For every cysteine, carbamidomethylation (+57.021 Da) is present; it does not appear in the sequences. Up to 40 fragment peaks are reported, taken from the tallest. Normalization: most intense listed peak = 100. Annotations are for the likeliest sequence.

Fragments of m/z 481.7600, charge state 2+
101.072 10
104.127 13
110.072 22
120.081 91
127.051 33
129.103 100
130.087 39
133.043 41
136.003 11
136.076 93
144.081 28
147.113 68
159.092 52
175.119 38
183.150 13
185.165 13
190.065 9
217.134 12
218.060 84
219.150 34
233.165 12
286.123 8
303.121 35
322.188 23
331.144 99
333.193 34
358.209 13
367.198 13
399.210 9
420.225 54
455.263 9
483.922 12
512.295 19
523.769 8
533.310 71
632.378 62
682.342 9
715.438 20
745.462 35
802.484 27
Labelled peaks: [(147.113, "y1 +K"), (333.193, "y2 +W"), (420.225, "y3 +S"), (533.310, "y4 +L"), (632.378, "y5 +V"), (745.462, "y6 +L"), (802.484, "y7 +G"), (218.060, "b2 +CG"), (331.144, "b3 +L"), (129.103, "y1-H2O"), (130.087, "y1-NH3"), (133.043, "a1"), (190.065, "a2"), (159.092, "immonium W")]
Proposed peptides:
1. CGLVLSWK | 99%
PTMs: only the fixed ones | Formula: C44H71N11O11S | Calculated mass: 961.5055 Da | Matched intensity: 56% | Protein: RNA-binding protein 25 (Rbm25, B2RY56) | Protein positions: 110-117 | Taxon: Mus musculus

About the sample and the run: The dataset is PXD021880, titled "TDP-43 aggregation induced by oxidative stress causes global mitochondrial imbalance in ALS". Organism: Mus musculus. The digest was prepared with trypsin. Acquisition instrument: Q Exactive HF. Where isotope peaks gave a fragment's charge, it was converted to its singly charged m/z.